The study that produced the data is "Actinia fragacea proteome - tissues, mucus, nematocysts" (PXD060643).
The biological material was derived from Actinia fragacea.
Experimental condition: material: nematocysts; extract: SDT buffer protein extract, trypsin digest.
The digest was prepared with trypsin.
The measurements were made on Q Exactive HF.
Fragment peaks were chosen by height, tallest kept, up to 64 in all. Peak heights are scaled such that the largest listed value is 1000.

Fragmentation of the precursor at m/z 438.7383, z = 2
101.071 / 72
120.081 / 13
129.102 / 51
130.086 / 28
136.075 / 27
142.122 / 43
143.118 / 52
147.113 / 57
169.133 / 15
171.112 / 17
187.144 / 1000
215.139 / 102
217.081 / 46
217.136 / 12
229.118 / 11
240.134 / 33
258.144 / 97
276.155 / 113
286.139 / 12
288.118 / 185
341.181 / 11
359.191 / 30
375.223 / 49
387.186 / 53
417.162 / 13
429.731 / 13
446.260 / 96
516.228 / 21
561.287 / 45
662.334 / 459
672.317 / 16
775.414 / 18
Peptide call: TITDAVEK, 0.99
Formula: C37H65N9O15; Calculated mass: 875.4600 Da; Error: +2.3 ppm; Matched intensity: 89%; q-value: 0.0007; Protein match: Endoplasmic reticulum chaperone BIP (LOC116298213, A0A6P8IAZ2); Order taken from the database: none
Peak identities: 147.113 [y(1) +K], 276.155 [y(2) +E], 375.223 [y(3) +V], 446.260 [y(4) +A], 561.287 [y(5) +D], 662.334 [y(6) +T], 775.414 [y(7) +I], 215.139 [b(2) +TI], 129.102 [y(1)-H2O], 130.086 [y(1)-NH3], 258.144 [y(2)-H2O], 187.144 [a(2)], 429.731 [parent-H2O 2+], 143.118 [internal-AV-CO], 171.112 [internal-AV], 217.081 [internal-TD], 229.118 [internal-VE], 286.139 [internal-DAV], 288.118 [internal-TDA], 387.186 [internal-TDAV]